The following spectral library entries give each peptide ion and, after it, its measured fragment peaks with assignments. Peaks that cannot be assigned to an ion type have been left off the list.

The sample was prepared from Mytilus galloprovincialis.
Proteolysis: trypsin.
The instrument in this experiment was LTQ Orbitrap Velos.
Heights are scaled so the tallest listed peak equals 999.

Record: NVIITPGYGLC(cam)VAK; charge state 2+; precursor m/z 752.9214
{127.09, 23} <int(PG-CO)>
{129.10, 18} <y1-H2O>
{133.04, 19} <imm. C(cam)>
{136.08, 38} <imm. Y>
{147.11, 38} <y1>
{155.08, 57} <int(PG)>
{171.11, 26} <int(GL)>
{181.10, 15} <int(TP-H2O)>
{185.17, 23} <int(VI-CO)>
{186.12, 999} <a2>
{193.10, 26} <int(GY-CO)>
{199.11, 22} <int(TP)>
{199.18, 109} <int(II-CO)>
{200.14, 16} <y2-H2O>
{201.12, 12} <y2-NH3>
{213.16, 16} <int(VI)>
{214.12, 710} <b2>
{218.15, 67} <y2>
{221.09, 33} <int(GY)>
{227.18, 76} <int(II)>
{232.11, 66} <int(C(cam)V-CO)>
{238.12, 17} <int(TPG-H2O)>
{256.13, 14} <int(TPG)>
{260.11, 46} <int(C(cam)V)>
{274.12, 24} <int(LC(cam))>
{278.11, 30} <int(GYG)>
{299.21, 18} <a3>
{309.20, 23} <b3-H2O>
{310.18, 24} <b3-NH3>
{317.22, 24} <y3>
{318.15, 62} <int(PGY)>
{327.20, 266} <b3>
{331.15, 84} <int(GLC(cam))>
{334.18, 13} <int(YGL)>
{373.19, 12} <int(LC(cam)V)>
{375.17, 116} <int(PGYG)>
{391.20, 24} <int(GYGL)>
{430.21, 15} <int(GLC(cam)V)>
{477.25, 122} <y4>
{482.75, 22} <y9++>
{488.25, 80} <int(PGYGL)>
{590.34, 24} <y5>
{647.36, 71} <y6>
{648.29, 66} <int(PGYGLC(cam))>
{810.42, 35} <y7>
{867.44, 54} <y8>
{964.50, 212} <y9>
{1065.54, 67} <y10>
{1178.63, 38} <y11>
{1291.71, 11} <y12>
P(correct): 99%

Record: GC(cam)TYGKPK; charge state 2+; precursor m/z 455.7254
{129.10, 337} <y1-H2O>
{130.09, 46} <y1-NH3>
{133.04, 20} <imm. C(cam)>
{136.08, 114} <imm. Y>
{147.11, 126} <y1>
{186.12, 717} <int(GK)>
{190.07, 252} <a2>
{193.10, 51} <int(YG-CO)>
{218.06, 601} <b2>
{221.09, 18} <int(YG)>
{226.15, 269} <y2-H2O>
{227.14, 30} <y2-NH3>
{234.09, 45} <int(C(cam)T-CO)>
{237.12, 391} <int(TY-CO)>
{244.08, 25} <int(C(cam)T-H2O)>
{244.17, 999} <y2>
{247.11, 59} <int(TY-H2O)>
{262.09, 35} <int(C(cam)T)>
{265.12, 94} <int(TY)>
{296.68, 20} <y5++>
{301.10, 87} <b3-H2O>
{304.13, 23} <int(TYG-H2O)>
{319.11, 119} <b3>
{322.14, 67} <int(TYG)>
{338.20, 373} <y6-H2O++>
{347.20, 57} <y6++>
{349.19, 128} <int(YGK)>
{372.26, 73} <y3>
{411.27, 37} <y4-H2O>
{418.21, 36} <y7-H2O++>
{418.70, 38} <y7-NH3++>
{427.22, 134} <y7++>
{429.28, 519} <y4>
{446.24, 20} <int(YGKP)>
{446.72, 26} <precursor-H2O++>
{450.23, 117} <int(TYGK)>
{464.16, 22} <b4-H2O>
{592.34, 660} <y5>
{675.38, 34} <y6-H2O>
{693.39, 998} <y6>
{764.34, 14} <b7>
P(correct): 99%

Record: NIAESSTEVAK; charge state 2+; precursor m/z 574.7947
{102.06, 17} <imm. E>
{129.10, 86} <y1-H2O>
{130.09, 39} <y1-NH3>
{147.11, 78} <y1>
{200.14, 999} <a2>
{201.12, 75} <y2-NH3>
{211.11, 43} <b2-NH3>
{218.15, 126} <y2>
{228.13, 165} <b2>
{270.11, 27} <int(AES-H2O)>
{282.14, 22} <b3-NH3>
{288.12, 30} <int(AES)>
{299.17, 49} <b3>
{300.12, 43} <int(STE-H2O)>
{317.22, 77} <y3>
{318.13, 22} <int(STE)>
{330.16, 19} <int(TEV)>
{405.16, 30} <int(ESST)>
{446.26, 32} <y4>
{547.31, 21} <y5>
{634.34, 39} <y6>
{686.30, 15} <b7-NH3>
{721.37, 86} <y7>
{832.41, 15} <y8-H2O>
{850.41, 68} <y8>
{921.45, 231} <y9>
P(correct): 99%

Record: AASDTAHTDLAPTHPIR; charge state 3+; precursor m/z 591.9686
{110.07, 181} <imm. H>
{115.09, 85} <a2>
{143.08, 238} <b2>
{158.09, 50} <y1-NH3>
{171.11, 106} <int(PT-CO)>
{175.12, 427} <y1>
{181.11, 58} <int(AH-CO)>
{183.15, 206} <int(PI-CO)>
{189.09, 46} <int(DT-CO)>
{199.07, 66} <int(DT-H2O)>
{199.11, 127} <int(PT)>
{203.07, 136} <int(SD)>
{209.10, 171} <int(AH)>
{211.12, 62} <int(HT-CO)>
{211.15, 84} <int(PI)>
{212.10, 44} <b3-H2O>
{217.08, 116} <int(DT)>
{221.10, 58} <int(HT-H2O)>
{230.11, 57} <b3>
{235.12, 77} <int(HP)>
{239.11, 166} <int(HT)>
{261.66, 188} <y4++>
{271.18, 68} <y2-NH3>
{286.10, 105} <int(SDT-H2O)>
{288.20, 60} <y2>
{292.14, 72} <int(TAH-H2O)>
{304.11, 84} <int(SDT)>
{310.15, 83} <int(TAH)>
{312.18, 44} <y5++>
{318.16, 73} <int(PTH-H2O)>
{336.17, 75} <int(PTH)>
{354.14, 151} <int(HTD)>
{360.71, 356} <y6++>
{368.23, 228} <y3-NH3>
{375.15, 45} <int(ASDT)>
{385.26, 999} <y3>
{396.23, 48} <y7++>
{425.18, 67} <int(DTAH)>
{522.31, 290} <y4>
{560.81, 45} <y10++>
{620.33, 153} <y11-H2O++>
{623.36, 272} <y5>
{626.29, 45} <a7>
{629.34, 179} <y11++>
{654.28, 57} <b7>
{702.41, 50} <y6-H2O>
{703.39, 82} <y6-NH3>
{720.41, 980} <y6>
{791.45, 250} <y7>
{807.41, 91} <y15-H2O++>
{807.91, 108} <y15-NH3++>
{816.41, 179} <y15++>
{851.93, 65} <y16++>
{870.36, 227} <b9>
{904.54, 183} <y8>
{955.45, 46} <a10>
{983.44, 178} <b10>
{1019.56, 172} <y9>
{1054.48, 122} <b11>
{1120.61, 277} <y10>
{1257.66, 51} <y11>
P(correct): 99%

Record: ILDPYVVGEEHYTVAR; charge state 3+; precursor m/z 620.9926
{110.07, 113} <imm. H>
{136.08, 724} <imm. Y>
{157.10, 52} <int(VG)>
{158.09, 70} <y1-NH3>
{159.08, 81} <int(GE-CO)>
{173.13, 93} <int(TV-CO)>
{175.12, 292} <y1>
{183.11, 76} <int(TV-H2O)>
{185.09, 402} <int(DP-CO)>
{187.07, 71} <int(GE)>
{199.18, 981} <a2>
{201.12, 111} <int(TV)>
{213.09, 424} <int(DP)>
{227.18, 263} <b2>
{229.12, 74} <int(LD)>
{233.13, 999} <int(PY-CO)>
{235.15, 305} <int(YV-CO)>
{246.16, 81} <y2>
{249.10, 187} <int(EH-H2O)>
{261.12, 784} <int(PY)>
{263.14, 98} <int(YV)>
{267.11, 117} <int(EH)>
{273.14, 97} <int(HY-CO)>
{301.13, 142} <int(HY)>
{342.20, 106} <b3>
{360.19, 332} <int(PYV)>
{373.70, 77} <y6++>
{376.15, 644} <int(DPY)>
{446.27, 184} <y4>
{475.22, 205} <int(DPYV)>
{531.26, 172} <y9++>
{531.76, 208} <y9++ isotope>
{580.79, 285} <y10++>
{609.34, 264} <y5>
{630.33, 101} <y11++>
{711.86, 66} <y12++>
{746.40, 296} <y6>
{760.38, 61} <y13++>
{817.89, 51} <y14++>
{875.44, 201} <y7>
{1004.48, 104} <y8>
{1061.50, 896} <y9>
{1143.53, 50} <y10-NH3>
{1160.57, 768} <y10>
{1259.64, 271} <y11>
P(correct): 99%